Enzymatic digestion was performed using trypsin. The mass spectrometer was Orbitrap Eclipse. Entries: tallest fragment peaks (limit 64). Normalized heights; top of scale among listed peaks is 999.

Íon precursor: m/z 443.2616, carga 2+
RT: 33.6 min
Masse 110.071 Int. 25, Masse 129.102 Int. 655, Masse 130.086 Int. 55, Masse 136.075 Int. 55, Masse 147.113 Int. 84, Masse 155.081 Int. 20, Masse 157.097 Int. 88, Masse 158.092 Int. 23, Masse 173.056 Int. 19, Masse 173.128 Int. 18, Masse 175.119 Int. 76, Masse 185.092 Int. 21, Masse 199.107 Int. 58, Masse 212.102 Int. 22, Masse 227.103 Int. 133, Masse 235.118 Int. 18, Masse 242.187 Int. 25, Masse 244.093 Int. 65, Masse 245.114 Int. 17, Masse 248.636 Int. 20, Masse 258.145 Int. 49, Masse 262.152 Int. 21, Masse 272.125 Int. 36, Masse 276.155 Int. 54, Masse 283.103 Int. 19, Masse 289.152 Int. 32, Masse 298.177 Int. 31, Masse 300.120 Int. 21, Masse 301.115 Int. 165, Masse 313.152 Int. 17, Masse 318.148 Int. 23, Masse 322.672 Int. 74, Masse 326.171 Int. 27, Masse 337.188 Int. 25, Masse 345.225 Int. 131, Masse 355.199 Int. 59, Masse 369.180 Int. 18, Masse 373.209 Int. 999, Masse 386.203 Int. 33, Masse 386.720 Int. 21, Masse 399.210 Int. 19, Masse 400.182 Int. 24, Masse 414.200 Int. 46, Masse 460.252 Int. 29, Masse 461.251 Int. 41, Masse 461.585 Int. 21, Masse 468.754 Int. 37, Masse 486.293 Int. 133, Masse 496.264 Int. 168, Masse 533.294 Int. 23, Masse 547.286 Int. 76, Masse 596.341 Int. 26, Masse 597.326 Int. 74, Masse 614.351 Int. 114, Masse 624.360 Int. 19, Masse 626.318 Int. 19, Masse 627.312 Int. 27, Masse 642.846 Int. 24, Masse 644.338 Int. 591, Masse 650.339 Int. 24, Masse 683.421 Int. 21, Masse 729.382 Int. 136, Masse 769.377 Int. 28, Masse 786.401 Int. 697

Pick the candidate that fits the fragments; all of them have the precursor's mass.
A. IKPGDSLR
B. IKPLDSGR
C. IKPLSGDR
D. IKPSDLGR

It is D, IKPSDLGR.

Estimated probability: 0.99
Matched peaks: 175.119 (y1 +R), 345.225 (y3 +LG), 460.252 (y4 +D), 547.286 (y5 +S), 644.338 (y6 +P), 322.672 (y6 2+), 386.720 (y7 2+ +K), 242.187 (b2 +IK), 158.092 (y1-NH3), 627.312 (y6-NH3)
Further peaks fit a co-eluting peptide: VGDQLPEK, charge 2, m/z 443.24; its peaks: 147.113 (y1), 157.097 (b2), 272.125 (b3), 276.155 (y2), 373.209 (y3), 400.182 (b4), 486.293 (y4), 614.351 (y5), 729.382 (y6), 786.401 (y7)